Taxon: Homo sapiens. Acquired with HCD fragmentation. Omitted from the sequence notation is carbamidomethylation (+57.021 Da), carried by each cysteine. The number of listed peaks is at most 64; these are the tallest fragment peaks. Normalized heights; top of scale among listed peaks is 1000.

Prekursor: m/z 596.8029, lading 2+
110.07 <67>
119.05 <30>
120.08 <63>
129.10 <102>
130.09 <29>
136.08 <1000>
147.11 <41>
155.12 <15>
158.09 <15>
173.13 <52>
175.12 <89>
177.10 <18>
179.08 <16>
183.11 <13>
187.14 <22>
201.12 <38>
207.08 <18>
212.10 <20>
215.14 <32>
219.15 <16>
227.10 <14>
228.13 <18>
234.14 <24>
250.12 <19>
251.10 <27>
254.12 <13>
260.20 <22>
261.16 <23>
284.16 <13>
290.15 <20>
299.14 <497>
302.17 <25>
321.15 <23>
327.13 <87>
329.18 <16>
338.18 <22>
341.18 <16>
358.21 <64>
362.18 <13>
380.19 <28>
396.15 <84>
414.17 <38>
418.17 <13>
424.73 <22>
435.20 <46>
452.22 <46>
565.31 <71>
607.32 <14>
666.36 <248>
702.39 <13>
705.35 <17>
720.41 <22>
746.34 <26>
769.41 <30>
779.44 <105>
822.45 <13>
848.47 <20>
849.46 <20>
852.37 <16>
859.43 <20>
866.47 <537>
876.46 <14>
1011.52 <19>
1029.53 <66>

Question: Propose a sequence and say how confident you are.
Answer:
1. YYSITINYR (confidence 0.99)

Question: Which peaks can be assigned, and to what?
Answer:
  175.12 y1
  338.18 y2
  452.22 y3
  565.31 y4
  666.36 y5
  779.44 y6
  866.47 y7
  1029.53 y8
  327.13 b2
  414.17 b3
  158.09 y1-NH3
  321.15 y2-NH3
  435.20 y3-NH3
  848.47 y7-H2O
  424.73 y7-H2O++
  1011.52 y8-H2O
  396.15 b3-H2O
  299.14 a2
  173.13 internal-SI-CO
  183.11 internal-SI-H2O
  187.14 internal-IT-CO
  201.12 internal-SI
  215.14 internal-IT
  228.13 internal-IN
  251.10 internal-YS
  284.16 internal-SIT-H2O
  302.17 internal-SIT
  329.18 internal-TIN
  136.08 immonium Y
  849.46 y7-H2O iso1

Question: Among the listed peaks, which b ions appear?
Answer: b2 and b3.

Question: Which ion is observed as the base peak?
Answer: The signal at m/z 136.08 is annotated immonium Y: the immonium ion of tyrosine.

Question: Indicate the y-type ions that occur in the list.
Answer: y1, y2, y3, y4, y5, y6, y7 and y8.

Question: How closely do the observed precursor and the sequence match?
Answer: Calculated m/z: 596.8035; error: -1.0 ppm.